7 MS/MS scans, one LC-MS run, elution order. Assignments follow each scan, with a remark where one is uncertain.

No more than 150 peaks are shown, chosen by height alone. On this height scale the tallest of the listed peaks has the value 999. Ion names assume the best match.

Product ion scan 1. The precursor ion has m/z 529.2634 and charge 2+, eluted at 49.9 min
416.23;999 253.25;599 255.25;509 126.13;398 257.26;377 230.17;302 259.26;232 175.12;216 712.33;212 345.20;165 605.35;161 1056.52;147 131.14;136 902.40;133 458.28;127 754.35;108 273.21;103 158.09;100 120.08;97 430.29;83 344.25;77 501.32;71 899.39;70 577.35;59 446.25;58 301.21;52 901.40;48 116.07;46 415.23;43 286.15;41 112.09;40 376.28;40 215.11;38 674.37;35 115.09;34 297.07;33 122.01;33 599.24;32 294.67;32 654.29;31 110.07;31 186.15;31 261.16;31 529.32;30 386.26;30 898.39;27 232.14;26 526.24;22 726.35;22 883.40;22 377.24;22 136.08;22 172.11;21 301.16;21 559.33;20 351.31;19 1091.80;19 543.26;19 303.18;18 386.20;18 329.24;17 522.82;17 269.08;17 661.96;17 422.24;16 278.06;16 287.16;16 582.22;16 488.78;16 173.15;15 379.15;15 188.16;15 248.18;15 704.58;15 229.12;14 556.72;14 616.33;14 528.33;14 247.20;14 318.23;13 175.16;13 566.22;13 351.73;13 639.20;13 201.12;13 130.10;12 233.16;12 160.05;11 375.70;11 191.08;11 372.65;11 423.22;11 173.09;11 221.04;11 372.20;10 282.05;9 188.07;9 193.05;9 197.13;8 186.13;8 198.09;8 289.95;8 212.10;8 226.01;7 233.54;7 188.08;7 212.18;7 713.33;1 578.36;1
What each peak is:
- Imm-R-17, 112.09
- Imm-F, 120.08
- reporter, 126.13
- reporter, 131.14
- y1-17, 158.09
- y1, 175.12
- y2-17, 215.11
- cleaved tag, 230.17
- y2, 232.14
- int(C[+45.9877]AG), 278.06
- y3-17, 286.15
- y3, 303.18
- b1, 345.20
- a2, 430.29
- b2, 458.28
- a3, 577.35
- a3+i, 578.36
- y5-17, 582.22
- y5, 599.24
- b3, 605.35
- y6, 712.33
- y6+i, 713.33
- a4, 726.35
- b4, 754.35
- parent, 1056.52
ID: [+229.1629]-DIFC[+45.9877]AGR picked at isotope +1
Match confidence: good, 85%
Other contenders: n/a

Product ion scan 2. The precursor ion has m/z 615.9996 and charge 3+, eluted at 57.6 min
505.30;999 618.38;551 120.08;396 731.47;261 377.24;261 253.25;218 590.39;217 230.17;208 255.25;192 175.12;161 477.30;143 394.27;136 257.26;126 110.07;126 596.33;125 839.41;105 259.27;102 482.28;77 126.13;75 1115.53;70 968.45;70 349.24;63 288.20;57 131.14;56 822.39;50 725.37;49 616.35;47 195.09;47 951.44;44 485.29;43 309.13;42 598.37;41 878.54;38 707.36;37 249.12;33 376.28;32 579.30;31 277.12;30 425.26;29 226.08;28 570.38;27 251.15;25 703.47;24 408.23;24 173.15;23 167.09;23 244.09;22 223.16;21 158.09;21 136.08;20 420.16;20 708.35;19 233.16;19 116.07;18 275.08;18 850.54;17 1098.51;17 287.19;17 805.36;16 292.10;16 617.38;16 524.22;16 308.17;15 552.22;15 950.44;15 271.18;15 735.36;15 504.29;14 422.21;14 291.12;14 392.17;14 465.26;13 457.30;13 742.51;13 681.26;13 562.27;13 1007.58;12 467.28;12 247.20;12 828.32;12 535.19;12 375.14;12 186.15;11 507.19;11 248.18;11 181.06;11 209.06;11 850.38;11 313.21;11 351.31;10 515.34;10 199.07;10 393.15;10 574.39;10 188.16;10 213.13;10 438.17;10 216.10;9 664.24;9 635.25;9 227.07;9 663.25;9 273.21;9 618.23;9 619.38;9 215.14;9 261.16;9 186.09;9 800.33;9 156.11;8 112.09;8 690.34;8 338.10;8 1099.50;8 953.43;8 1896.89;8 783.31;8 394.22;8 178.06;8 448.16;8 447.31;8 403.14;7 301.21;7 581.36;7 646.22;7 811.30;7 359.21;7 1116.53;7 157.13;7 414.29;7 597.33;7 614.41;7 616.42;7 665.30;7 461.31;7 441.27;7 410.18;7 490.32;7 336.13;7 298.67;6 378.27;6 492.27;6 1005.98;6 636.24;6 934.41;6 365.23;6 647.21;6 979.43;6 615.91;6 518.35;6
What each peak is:
- Imm-H, 110.07
- Imm-R-17, 112.09
- Imm-F, 120.08
- reporter, 126.13
- reporter, 131.14
- y1-17, 158.09
- int(GH-28), 167.09
- y1, 175.12
- int(GH), 195.09
- y3(2+), 213.13
- int(EN-28), 216.10
- int(HI-28), 223.16
- int(EN-18), 226.08
- cleaved tag, 230.17
- int(LF-28), 233.16
- int(EN), 244.09
- int(FE-28), 249.12
- int(HI), 251.15
- int(LF), 261.16
- y2-17, 271.18
- int(FE), 277.12
- y2, 288.20
- y5(2+), 298.67
- int(GHI), 308.17
- int(NGH), 309.13
- a1, 349.24
- b1, 377.24
- y3-17, 408.23
- int(NGHI), 422.21
- y3, 425.26
- int(ENGH), 438.17
- y4-17, 465.26
- a2, 477.30
- y4, 482.28
- b2, 505.30
- y5-17, 579.30
- a3, 590.39
- y5, 596.33
- y5+i, 597.33
- b3, 618.38
- b3+i, 619.38
- a4, 703.47
- y6-18, 707.36
- y6, 725.37
- b4, 731.47
- y7-17, 822.39
- y7, 839.41
- a5, 850.54
- b5, 878.54
- y8-18, 950.44
- y8-17, 951.44
- y8, 968.45
- b6, 1007.58
- y9-17, 1098.51
- y9-17+i, 1099.50
- y9, 1115.53
- y9+i, 1116.53
ID: (tmt)-FQLLFENENGHIR
Match confidence: fair, 75%
Other contenders: n/a

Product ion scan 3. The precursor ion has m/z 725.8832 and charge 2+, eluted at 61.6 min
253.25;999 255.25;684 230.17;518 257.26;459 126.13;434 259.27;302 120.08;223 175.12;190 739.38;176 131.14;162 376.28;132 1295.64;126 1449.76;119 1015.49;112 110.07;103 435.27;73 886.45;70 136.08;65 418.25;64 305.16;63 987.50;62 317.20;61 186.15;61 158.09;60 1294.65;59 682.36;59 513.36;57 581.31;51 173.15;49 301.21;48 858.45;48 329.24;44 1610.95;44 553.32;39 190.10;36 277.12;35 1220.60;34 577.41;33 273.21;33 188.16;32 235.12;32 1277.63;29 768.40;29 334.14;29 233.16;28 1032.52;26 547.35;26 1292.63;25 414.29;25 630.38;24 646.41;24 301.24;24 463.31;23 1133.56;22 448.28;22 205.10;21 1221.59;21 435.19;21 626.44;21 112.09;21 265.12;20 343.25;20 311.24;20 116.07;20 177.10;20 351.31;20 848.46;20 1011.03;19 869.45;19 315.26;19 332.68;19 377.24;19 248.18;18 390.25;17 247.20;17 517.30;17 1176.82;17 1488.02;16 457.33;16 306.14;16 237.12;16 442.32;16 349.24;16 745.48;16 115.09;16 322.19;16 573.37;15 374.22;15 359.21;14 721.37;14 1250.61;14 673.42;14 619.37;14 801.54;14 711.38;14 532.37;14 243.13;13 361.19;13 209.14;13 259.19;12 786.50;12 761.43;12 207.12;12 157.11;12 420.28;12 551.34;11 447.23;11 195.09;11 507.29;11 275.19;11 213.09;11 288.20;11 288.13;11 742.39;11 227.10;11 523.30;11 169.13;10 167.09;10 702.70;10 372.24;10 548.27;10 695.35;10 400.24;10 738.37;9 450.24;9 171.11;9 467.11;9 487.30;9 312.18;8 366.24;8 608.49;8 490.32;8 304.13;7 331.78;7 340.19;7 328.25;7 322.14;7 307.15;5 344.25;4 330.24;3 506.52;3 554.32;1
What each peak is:
- Imm-R-17, 112.09
- Imm-F, 120.08
- reporter, 126.13
- reporter, 131.14
- Imm-Y, 136.08
- y1-18, 157.11
- y1-17, 158.09
- y1, 175.12
- cleaved tag, 230.17
- int(TGF-18), 288.13
- int(YTG-18), 304.13
- y2-17, 305.16
- int(TGF), 306.14
- int(TGF)+i, 307.15
- b1, 317.20
- int(YTG), 322.14
- y2, 322.19
- int(GFE), 334.14
- a2, 390.25
- b2-18, 400.24
- b2, 418.25
- int(TGFE), 435.19
- y3, 435.27
- int(GFEL), 447.23
- a3, 553.32
- a3+i, 554.32
- b3, 581.31
- b4, 682.36
- y5, 711.38
- b5-18, 721.37
- b5, 739.38
- y6, 768.40
- y7, 869.45
- b6, 886.45
- a7, 987.50
- b7, 1015.49
- y8, 1032.52
- y9, 1133.56
- parent, 1449.76
ID: (tmt)-STYTGFELFR picked at isotope +1
Match confidence: firm, 99%
Other contenders: n/a

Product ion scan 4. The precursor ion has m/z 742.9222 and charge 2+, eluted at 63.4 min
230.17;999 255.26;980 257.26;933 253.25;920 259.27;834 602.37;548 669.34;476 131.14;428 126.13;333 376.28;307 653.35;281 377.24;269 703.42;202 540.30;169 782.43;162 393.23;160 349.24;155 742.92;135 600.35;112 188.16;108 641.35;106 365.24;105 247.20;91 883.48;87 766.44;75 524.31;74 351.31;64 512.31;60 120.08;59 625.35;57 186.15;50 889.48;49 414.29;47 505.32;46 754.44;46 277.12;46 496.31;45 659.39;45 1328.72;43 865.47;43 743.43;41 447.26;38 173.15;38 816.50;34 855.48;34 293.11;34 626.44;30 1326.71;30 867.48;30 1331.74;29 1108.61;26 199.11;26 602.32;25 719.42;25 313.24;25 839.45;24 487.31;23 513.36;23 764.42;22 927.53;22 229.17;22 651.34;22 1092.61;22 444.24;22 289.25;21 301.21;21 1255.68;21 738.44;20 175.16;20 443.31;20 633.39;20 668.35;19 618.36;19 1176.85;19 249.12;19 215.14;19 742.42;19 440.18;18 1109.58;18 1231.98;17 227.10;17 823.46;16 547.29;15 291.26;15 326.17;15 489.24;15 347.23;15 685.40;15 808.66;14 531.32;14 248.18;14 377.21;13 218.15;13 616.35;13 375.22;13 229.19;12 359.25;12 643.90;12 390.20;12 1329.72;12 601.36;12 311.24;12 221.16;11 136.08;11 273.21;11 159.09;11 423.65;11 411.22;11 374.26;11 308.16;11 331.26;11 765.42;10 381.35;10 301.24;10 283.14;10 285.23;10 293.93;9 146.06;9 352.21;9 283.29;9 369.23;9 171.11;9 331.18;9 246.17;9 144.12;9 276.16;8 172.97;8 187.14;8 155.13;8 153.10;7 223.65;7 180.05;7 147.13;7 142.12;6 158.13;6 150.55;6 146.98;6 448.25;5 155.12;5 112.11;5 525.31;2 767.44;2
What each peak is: none made
ID: unknown

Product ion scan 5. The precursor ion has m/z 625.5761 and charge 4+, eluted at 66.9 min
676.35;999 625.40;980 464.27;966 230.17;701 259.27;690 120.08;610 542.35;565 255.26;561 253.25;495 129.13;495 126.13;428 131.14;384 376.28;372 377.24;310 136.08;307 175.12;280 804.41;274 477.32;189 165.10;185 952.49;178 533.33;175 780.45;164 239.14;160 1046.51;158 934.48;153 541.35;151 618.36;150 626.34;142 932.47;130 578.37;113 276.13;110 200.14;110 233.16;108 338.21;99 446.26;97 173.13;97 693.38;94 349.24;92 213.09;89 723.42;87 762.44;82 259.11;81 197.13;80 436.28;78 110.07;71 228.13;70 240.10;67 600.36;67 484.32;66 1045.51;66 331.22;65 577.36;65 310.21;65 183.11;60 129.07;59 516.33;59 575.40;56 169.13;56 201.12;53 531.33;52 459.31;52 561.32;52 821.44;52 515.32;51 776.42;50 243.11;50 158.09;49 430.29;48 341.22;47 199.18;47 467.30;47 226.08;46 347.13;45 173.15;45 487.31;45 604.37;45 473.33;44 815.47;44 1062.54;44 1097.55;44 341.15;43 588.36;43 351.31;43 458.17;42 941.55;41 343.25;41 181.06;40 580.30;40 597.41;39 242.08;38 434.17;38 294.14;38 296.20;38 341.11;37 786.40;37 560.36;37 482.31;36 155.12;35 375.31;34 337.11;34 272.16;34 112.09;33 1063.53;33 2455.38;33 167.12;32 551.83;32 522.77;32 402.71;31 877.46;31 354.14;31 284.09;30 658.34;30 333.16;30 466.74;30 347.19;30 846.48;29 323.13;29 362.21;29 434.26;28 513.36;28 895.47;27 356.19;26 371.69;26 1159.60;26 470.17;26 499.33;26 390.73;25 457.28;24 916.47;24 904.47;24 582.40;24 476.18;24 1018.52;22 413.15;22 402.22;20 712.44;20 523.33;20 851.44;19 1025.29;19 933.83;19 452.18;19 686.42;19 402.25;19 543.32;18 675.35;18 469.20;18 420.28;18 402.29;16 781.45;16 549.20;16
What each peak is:
- Imm-F, 120.08
- reporter, 126.13
- reporter, 129.13
- reporter, 131.14
- Imm-Y, 136.08
- int(NL-28), 200.14
- int(PD), 213.09
- int(NL), 228.13
- cleaved tag, 230.17
- int(QN), 243.11
- int(FQ), 276.13
- int(FQG), 333.16
- int(PDQ), 341.15
- int(NLI), 341.22
- a1, 349.24
- int(QNL), 356.19
- y4(2+), 362.21
- y1, 376.28
- b1, 377.24
- y5(2+), 390.73
- a2, 436.28
- b2-18, 446.26
- y2-18, 459.31
- b2, 464.27
- int(PDQQ), 469.20
- y2, 477.32
- a3, 533.33
- y3-18, 542.35
- b3-18, 543.32
- y3, 560.36
- b3, 561.32
- b4-18, 658.34
- b4, 676.35
- y4, 723.42
- y5-18, 762.44
- a5, 776.42
- y5, 780.45
- y5+i, 781.45
- b5-18, 786.40
- b5, 804.41
- y6-18, 877.46
- y6, 895.47
- a6, 904.47
- b6, 932.47
- y7-18, 934.48
- y7, 952.49
- y16(2+), 1018.52
- b7, 1046.51
- y8-18, 1062.54
- y8-17, 1063.53
- b8, 1159.60
ID: (tmt)-FSPDQQNLIFQGDGYT(-h2o)TK(tmt)
Match confidence: tentative, 60%
Other contenders: n/a

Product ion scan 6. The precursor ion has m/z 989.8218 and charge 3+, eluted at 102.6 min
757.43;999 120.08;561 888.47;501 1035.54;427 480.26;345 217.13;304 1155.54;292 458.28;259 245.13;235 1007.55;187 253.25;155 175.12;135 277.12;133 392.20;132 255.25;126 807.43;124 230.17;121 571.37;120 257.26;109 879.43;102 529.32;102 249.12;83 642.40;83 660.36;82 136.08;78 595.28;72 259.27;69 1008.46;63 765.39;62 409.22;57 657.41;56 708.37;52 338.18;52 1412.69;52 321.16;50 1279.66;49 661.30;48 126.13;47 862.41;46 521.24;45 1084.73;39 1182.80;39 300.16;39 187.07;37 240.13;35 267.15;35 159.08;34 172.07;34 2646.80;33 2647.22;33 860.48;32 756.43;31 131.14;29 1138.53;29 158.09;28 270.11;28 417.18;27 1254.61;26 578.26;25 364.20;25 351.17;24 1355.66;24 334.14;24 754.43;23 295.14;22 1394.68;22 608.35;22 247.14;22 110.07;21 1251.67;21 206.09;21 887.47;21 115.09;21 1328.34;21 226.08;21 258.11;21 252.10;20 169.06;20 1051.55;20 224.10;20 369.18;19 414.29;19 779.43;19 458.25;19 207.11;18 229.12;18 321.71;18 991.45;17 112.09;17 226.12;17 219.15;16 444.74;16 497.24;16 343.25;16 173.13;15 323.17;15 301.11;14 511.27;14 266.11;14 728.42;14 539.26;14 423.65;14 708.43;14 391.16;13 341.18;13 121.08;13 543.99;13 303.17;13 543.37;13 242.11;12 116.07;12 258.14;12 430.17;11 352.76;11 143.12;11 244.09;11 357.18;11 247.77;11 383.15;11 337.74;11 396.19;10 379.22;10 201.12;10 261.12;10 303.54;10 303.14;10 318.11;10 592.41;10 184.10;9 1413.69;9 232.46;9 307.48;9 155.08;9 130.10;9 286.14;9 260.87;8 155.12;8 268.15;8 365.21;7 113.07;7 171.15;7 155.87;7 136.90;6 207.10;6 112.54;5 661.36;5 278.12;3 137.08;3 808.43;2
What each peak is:
- Imm-R-17, 112.09
- Imm-F, 120.08
- Imm-F+i, 121.08
- reporter, 126.13
- reporter, 131.14
- Imm-Y, 136.08
- Imm-Y+i, 137.08
- y1-17, 158.09
- int(GT), 159.08
- int(NG), 172.07
- int(TV-28), 173.13
- y1, 175.12
- int(AD), 187.07
- int(TV), 201.12
- int(FP-28), 217.13
- int(VF-28), 219.15
- int(EN-18), 226.08
- int(ID), 229.12
- cleaved tag, 230.17
- int(GTV-18), 240.13
- int(EN), 244.09
- int(FP), 245.13
- int(VF), 247.14
- int(FE-28), 249.12
- int(DAA), 258.11
- int(GTV), 258.14
- int(FF-28), 267.15
- int(FF-28)+i, 268.15
- int(FE), 277.12
- int(FE)+i, 278.12
- int(GID), 286.14
- int(FF), 295.14
- int(IAD), 300.16
- int(ENG), 301.11
- int(ADM), 318.11
- y2-17, 321.16
- b3(2+), 321.71
- int(FEG), 334.14
- y2, 338.18
- int(GIDA), 357.18
- b4(2+), 379.22
- int(FEN), 391.16
- y3-17, 392.20
- y3, 409.22
- b5(2+), 444.74
- b1, 458.28
- y4, 480.26
- int(PFFE), 521.24
- a2, 543.37
- b2, 571.37
- y5-17, 578.26
- y5, 595.28
- b3, 642.40
- y6, 708.37
- b4, 757.43
- y7, 765.39
- a5, 860.48
- y8-17, 862.41
- y8, 879.43
- b5, 888.47
- y9-17, 991.45
- a6, 1007.55
- b6, 1035.54
- y10-17, 1138.53
- y10, 1155.54
- a8, 1251.67
- y11, 1254.61
- b8, 1279.66
- y12, 1355.66
- y13, 1412.69
- y13+i, 1413.69
ID: (tmt)-K(succ)IADMFPFFEGTVFENGIDAAYR
Match confidence: good, 90%
Other contenders: n/a

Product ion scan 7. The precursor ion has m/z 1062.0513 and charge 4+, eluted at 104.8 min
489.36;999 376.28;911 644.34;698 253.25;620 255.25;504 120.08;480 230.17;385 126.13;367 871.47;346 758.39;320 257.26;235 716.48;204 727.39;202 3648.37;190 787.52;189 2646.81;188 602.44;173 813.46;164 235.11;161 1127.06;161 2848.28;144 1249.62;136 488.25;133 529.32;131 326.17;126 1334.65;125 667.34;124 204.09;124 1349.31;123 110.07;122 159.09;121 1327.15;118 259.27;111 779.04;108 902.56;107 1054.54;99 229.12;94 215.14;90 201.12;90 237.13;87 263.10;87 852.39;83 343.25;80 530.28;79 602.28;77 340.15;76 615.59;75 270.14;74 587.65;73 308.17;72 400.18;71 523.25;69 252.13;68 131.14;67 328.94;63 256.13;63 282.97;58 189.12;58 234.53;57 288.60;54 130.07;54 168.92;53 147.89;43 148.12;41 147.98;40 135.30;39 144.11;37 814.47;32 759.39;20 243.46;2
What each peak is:
- Imm-H, 110.07
- Imm-F, 120.08
- reporter, 126.13
- reporter, 131.14
- Imm-W, 159.09
- int(SL), 201.12
- int(ID), 229.12
- cleaved tag, 230.17
- int(FS), 235.11
- int(HV), 237.13
- int(DF), 263.10
- int(AHV), 308.17
- int(PID), 326.17
- b1, 343.25
- y1, 376.28
- y2, 489.36
- b3, 529.32
- y3, 602.44
- b4, 644.34
- y4, 716.48
- b5, 758.39
- b5+i, 759.39
- y5, 787.52
- b6, 871.47
- y6, 902.56
- b19(2+), 1127.06
- b10, 1249.62
ID: (tmt)-LGEN(deam)NLFGSSPIDQAHVDQWIDFSSLEIDANLLK(tmt)
Match confidence: good, 90%
Other contenders: n/a

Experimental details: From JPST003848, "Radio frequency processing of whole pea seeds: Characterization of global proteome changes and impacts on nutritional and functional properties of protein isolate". The origin of the sample is Lathyrus oleraceus subsp. oleraceus. Sample conditions: material: seed protein isolate. Digestion of the proteins employed trypsin. Source instrument: Q Exactive.